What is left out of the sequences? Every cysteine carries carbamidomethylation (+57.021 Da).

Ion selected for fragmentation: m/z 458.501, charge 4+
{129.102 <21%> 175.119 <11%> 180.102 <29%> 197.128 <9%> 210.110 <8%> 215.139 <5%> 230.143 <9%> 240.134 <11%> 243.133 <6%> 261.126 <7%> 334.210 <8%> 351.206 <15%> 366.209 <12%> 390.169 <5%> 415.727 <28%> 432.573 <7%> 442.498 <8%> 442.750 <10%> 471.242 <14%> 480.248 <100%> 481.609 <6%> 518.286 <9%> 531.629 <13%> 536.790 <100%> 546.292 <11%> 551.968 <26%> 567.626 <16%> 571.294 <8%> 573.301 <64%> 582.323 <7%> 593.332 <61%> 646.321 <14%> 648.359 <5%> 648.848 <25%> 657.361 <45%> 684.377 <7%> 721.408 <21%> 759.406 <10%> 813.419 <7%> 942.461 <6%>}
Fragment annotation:
| m/z | ion |
|---|---|
| 175.119 | y1 |
| 230.143 | y3²⁺ |
| 351.206 | y5²⁺ |
| 415.727 | y6²⁺ |
| 480.248 | y7²⁺ |
| 536.790 | y8²⁺ |
| 593.332 | y9²⁺ |
| 657.361 | y10²⁺ |
| 721.408 | y11²⁺ |
| 573.301 | y13³⁺ |
| 261.126 | b2 |
| 390.169 | b3 |
| 646.321 | b5 |
| 759.406 | b6 |
| 571.294 | y4-NH3 |
| 684.377 | y5-NH3 |
| 813.419 | y6-NH3 |
| 942.461 | y7-NH3 |
| 471.242 | y7-H2O²⁺ |
| 648.359 | y10-H2O²⁺ |
| 648.848 | y10-NH3²⁺ |
| 197.128 | b2-CH4SO |
| 582.323 | b5-CH4SO |
| 442.498 | prec-CH4SO⁴⁺ |
| 215.139 | internal-LE-CO |
| 243.133 | internal-LE |
| 442.750 | prec-CH4SO⁴⁺ M+1 |
Peptide: IM[Oxidation]EKQLLEELERQR
Estimated probability: 99%
Calculated monoisotopic mass: 1829.9669 Da
Share of listed intensity explained: 78%
Bond coverage: 11 of 13
Protein: Arginine and glutamate-rich protein 1 (ARGLU1, Q9NWB6)
Species: Homo sapiens
Residues whose order the peaks leave open: L10-E11, R12-Q13

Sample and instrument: Species: Homo sapiens. The sample: strain: HEK293T; material: cells. enzyme=trypsin. Fragmentation = HCD.